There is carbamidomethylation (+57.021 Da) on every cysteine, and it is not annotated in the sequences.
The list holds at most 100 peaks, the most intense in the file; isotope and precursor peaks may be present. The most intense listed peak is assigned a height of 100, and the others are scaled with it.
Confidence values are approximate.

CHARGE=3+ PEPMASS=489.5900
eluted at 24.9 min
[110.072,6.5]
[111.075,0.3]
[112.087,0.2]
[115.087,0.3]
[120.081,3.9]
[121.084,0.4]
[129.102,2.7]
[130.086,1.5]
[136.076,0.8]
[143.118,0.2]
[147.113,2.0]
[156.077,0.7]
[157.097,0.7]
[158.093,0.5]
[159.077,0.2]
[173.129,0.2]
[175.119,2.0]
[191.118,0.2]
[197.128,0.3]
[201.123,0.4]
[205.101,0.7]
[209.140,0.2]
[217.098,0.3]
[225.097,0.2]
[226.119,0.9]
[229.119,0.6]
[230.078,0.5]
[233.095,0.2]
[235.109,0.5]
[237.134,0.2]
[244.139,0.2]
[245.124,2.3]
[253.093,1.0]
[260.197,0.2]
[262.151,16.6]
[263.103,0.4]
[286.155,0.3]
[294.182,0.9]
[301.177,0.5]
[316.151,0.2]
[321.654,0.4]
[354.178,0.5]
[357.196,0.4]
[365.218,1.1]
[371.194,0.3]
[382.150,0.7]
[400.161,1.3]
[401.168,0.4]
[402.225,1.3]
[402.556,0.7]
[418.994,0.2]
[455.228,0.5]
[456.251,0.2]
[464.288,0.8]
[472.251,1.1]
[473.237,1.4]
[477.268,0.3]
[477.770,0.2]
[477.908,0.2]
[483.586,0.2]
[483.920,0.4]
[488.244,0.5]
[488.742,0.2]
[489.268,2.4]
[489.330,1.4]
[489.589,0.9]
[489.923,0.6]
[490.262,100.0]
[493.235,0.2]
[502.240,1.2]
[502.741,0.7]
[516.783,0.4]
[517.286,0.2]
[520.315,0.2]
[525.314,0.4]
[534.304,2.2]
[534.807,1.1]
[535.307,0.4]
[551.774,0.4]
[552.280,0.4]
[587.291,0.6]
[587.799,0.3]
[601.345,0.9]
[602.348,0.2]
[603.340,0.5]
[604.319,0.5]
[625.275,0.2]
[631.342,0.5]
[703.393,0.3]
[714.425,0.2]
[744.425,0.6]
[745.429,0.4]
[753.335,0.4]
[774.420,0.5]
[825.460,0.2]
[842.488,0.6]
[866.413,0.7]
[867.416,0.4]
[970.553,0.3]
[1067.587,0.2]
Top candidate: FDHPQQLHVAFK, 0.99
PTMs: none
Elemental formula: C69H99N19O17
Intensity explained: 24%
Measured neutral mass: 1465.748 Da
Residues the ladder does not order: F1-D2
Explained peaks: 110.072 immonium H, 120.081 immonium F, 129.102 y1-H2O+, 534.304 y9++, 147.113 y1+, 130.086 y1-NH3+, 402.225 y10+++, 400.161 b3+, 502.240 b8++, 534.807 y9++ M+1, 365.218 y3+, 253.093 internal-DH, 294.182 y2+, 489.589 prec+++, 601.345 y5+, 226.119 internal-PQ, 464.288 y4+, 502.741 b8++ M+1, 402.556 y10+++ M+1, 866.413 b7+, 382.150 b3-H2O+, 489.923 prec+++ M+1, 842.488 y7+, 587.291 b10++, 354.178 internal-PQQ, 301.177 y5++, 235.109 a2+, 604.319 internal-PQQLH, 535.307 y9++ M+2, 753.335 b6+, 551.774 b9++, 483.920 prec-NH3+++, 401.168 b3+ M+1, 263.103 b2+, 121.084 immonium F M+1, 552.280 b9++ M+1, 867.416 b7+ M+1, 477.268 y8-NH3++, 970.553 y8+, 111.075 immonium H M+1, 703.393 internal-PQQLHV, 237.134 internal-HV, 483.586 prec-H2O+++, 225.097 internal-DH-CO, 1067.587 y9+, 625.275 b5+, 493.235 b8-H2O++, 714.425 y6+, 825.460 y7-NH3+, 477.770 y8-NH3++ M+1, 209.140 internal-HV-CO, 602.348 y5+ M+1

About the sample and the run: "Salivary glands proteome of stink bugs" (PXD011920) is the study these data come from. Experimental condition: material: salivary glands (mature females); extract: soluble protein, trypsin digest. Digestion enzyme: trypsin. For these measurements the instrument was Q Exactive Plus.